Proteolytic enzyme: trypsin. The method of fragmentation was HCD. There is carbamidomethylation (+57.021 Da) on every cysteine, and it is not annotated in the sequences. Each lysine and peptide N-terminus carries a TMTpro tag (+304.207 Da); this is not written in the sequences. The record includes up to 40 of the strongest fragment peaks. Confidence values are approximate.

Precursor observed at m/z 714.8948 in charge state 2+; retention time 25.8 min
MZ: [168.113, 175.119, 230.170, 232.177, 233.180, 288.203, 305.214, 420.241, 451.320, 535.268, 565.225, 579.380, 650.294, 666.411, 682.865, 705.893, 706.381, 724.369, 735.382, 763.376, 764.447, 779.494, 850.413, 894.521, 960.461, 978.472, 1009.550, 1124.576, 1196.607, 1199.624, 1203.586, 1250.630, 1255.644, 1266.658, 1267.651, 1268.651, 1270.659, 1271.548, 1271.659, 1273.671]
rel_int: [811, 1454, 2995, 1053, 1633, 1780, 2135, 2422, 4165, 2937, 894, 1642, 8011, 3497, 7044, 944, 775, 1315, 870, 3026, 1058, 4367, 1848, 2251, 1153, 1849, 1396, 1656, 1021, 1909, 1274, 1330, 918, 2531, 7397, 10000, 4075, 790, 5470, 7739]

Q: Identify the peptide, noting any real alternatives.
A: DDDISQK
Certainty: 99%

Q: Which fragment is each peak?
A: y1 451.320 | y2 579.380 | y3 666.411 | y4 779.494 | y5 894.521 | y6 1009.550 | b1 420.241 | b2 535.268 | b3 650.294 | b4 763.376 | b5 850.413 | b6 978.472 | b6-H2O 960.461 | a4 735.382 | prec-H2O(2+) 705.893 | prec-NH3(2+) 706.381 | cleaved tag 305.214

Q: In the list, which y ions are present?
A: y1, y2, y3, y4, y5 and y6.

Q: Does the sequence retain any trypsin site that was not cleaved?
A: The peptide contains none.